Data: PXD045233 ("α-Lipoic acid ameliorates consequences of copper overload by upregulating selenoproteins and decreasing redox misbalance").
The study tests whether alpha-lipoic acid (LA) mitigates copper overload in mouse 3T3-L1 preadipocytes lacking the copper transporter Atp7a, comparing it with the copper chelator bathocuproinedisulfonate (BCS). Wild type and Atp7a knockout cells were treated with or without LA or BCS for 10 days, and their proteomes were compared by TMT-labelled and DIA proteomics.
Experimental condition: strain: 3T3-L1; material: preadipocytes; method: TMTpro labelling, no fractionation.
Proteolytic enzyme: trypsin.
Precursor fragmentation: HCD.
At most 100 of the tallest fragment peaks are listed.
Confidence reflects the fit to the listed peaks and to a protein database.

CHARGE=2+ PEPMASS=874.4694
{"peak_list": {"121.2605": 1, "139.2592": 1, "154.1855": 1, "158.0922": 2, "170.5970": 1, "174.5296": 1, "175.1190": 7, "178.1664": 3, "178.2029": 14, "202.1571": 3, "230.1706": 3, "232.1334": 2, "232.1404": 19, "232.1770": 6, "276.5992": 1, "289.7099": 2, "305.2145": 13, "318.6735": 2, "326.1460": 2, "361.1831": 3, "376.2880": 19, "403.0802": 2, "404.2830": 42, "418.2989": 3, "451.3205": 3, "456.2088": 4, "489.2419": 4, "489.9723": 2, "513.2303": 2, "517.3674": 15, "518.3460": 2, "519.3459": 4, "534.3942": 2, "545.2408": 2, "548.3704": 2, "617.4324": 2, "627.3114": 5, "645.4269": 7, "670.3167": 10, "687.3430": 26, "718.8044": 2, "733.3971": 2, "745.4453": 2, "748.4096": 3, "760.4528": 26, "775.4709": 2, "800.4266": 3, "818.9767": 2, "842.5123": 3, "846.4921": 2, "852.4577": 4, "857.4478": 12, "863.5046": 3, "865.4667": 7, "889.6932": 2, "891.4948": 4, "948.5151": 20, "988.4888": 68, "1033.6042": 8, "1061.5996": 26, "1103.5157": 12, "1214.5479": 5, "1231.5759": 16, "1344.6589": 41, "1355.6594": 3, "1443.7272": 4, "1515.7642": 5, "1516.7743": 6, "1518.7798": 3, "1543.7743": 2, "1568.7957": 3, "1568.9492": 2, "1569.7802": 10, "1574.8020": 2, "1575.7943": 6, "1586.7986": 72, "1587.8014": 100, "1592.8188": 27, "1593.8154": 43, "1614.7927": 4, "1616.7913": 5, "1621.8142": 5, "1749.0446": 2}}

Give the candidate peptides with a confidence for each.
1. [TMTpro]-VLQDMGLPTGAEGR [confident]

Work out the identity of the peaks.
- 175.1190: y1
- 232.1404: y2
- 361.1831: y3
- 489.2419: y5
- 687.3430: y7
- 800.4266: y8
- 857.4478: y9
- 988.4888: y10
- 1103.5157: y11
- 1231.5759: y12
- 1344.6589: y13
- 404.2830: b1
- 517.3674: b2
- 645.4269: b3
- 760.4528: b4
- 891.4948: b5
- 948.5151: b6
- 1061.5996: b7
- 158.0922: y1-NH3
- 670.3167: y7-NH3
- 1214.5479: y12-NH3
- 376.2880: a1
- 617.4324: a3
- 863.5046: a5
- 1033.6042: a7
- 865.4667: precursor-H2O^2
- 456.2088: PTGAE internal
- 513.2303: PTGAEG internal
- 305.2145: tag ion